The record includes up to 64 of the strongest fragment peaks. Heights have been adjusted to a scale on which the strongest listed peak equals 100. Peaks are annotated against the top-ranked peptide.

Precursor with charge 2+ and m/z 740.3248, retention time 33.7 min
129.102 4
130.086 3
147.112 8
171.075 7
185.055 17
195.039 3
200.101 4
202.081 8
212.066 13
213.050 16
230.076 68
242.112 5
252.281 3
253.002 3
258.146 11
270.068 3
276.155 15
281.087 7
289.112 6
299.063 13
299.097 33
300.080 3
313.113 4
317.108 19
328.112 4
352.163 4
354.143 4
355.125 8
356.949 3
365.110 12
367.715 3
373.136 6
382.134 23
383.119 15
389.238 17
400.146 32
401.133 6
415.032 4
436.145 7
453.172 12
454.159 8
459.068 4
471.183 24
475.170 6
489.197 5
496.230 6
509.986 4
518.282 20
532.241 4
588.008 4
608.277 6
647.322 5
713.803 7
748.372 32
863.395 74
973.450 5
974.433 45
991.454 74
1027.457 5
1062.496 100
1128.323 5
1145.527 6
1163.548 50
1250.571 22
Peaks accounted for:
147.112,y1 +K
276.155,y2 +E
389.238,y3 +L
518.282,y4 +E
647.322,y5 +E
748.372,y6 +T
863.395,y7 +D
991.454,y8 +Q
496.230,y8(2+)
1062.496,y9 +A
1163.548,y10 +T
1250.571,y11 +S
230.076,b2 +DN
317.108,b3 +S
489.197,b5 +TA
129.102,y1-H2O
130.086,y1-NH3
258.146,y2-H2O
973.450,y8-H2O
974.433,y8-NH3
1145.527,y10-H2O
212.066,b2-H2O
213.050,b2-NH3
299.097,b3-H2O
300.080,b3-NH3
400.146,b4-H2O
401.133,b4-NH3
471.183,b5-H2O
202.081,a2
289.112,a3
200.101,AQ internal
Sequence: DNSTAQDTEELEK, 0.99
Modified residues: none
Error: -1.5 ppm
Protein: Protein LYRIC (MTDH, Q86UE4)
Observed mass: 1478.635 Da
Order not shown by the fragments: D1-N2

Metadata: The sample was obtained from Homo sapiens. Fragmentation method: HCD.